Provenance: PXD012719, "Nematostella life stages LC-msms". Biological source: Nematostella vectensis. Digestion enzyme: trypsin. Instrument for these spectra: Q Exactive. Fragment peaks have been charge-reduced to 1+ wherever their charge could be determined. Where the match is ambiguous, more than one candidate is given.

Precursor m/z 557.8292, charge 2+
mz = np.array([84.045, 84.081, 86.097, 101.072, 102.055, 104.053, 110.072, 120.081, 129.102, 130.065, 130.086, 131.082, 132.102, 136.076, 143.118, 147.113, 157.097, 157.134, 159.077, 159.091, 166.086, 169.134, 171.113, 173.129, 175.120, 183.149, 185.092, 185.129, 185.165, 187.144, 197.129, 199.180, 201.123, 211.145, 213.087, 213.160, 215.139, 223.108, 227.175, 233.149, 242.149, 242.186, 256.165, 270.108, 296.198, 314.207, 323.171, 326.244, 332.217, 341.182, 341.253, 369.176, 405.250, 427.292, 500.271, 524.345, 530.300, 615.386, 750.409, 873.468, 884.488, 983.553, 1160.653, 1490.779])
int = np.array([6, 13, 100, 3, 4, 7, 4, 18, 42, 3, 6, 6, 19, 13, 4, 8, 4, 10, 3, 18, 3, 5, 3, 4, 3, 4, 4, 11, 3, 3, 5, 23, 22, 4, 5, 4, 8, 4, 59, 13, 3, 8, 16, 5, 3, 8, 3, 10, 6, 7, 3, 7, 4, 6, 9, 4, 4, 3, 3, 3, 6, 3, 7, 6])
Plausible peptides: {"LKYPLPDGVL": "uncertain"}
Measured neutral mass: 1113.644 Da
Peaks accounted for:
* 84.081 = Imm-K-NH3
* 86.097 = Imm-L/I
* 132.102 = y1+
* 136.076 = Imm-Y
* 213.160 = y2-H2O+
* 242.186 = b2+
* 270.108 = int. PDG
* 369.176 = int. PDGV
* 405.250 = b3+
* 500.271 = y5+
* 615.386 = b5+
* 873.468 = y8+
* 884.488 = b8+
* 983.553 = b9+